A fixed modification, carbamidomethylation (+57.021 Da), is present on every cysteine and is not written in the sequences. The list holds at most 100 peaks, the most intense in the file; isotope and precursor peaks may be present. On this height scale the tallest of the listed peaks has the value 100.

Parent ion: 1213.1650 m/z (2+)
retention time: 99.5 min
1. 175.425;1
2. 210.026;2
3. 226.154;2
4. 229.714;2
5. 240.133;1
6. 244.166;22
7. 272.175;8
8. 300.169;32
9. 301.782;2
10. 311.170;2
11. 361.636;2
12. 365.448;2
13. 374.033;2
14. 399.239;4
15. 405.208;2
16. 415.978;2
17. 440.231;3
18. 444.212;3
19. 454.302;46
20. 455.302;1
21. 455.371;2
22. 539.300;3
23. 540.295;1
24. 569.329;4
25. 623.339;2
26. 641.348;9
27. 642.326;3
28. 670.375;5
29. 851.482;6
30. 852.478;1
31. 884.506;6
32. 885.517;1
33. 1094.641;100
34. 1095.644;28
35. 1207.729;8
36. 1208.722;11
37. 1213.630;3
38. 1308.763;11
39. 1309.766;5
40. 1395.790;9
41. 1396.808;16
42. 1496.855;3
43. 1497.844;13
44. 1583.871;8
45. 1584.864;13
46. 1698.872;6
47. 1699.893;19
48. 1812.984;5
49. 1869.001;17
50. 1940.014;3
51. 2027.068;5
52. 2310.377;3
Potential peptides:
1. LWVSAGLDSTSTIPLTLTDPLPK | 99%
Calculated mass: 2424.3152 Da | Precursor mass error: +0.1 ppm | Bond coverage: 14 of 22 | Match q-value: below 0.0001 | From protein: Suppressor of anucleate metulae protein B (SMACR_06115, A0A8S9A2U7) | Protein's organism: Sordaria macrospora | Precursor neutral mass: 2424.315 Da
Annotation: 226.154 y2-H2O, 244.166 y2, 272.175 a2, 300.169 b2, 399.239 b3, 454.302 y4, 455.302 y4 M+1, 539.300 b5-H2O, 569.329 y5, 641.348 internal PLTLTD, 670.375 y6, 884.506 y8, 885.517 y8 M+1, 1094.641 y10, 1095.644 y10 M+1, 1207.729 y11, 1208.722 y11 M+1, 1308.763 y12, 1309.766 y12 M+1, 1395.790 y13, 1496.855 y14, 1583.871 y15, 1584.864 y15 M+1, 1869.001 y18, 2027.068 y20

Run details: Sample origin: Sordaria macrospora. Sample details: strain: R19027 (wild type); genotype: wild type; genome: PRJNA391581; material: mycelium; time: 7 days; medium: BMM liquid medium; method: trypsin digestion, pH 8. The digest was prepared with trypsin.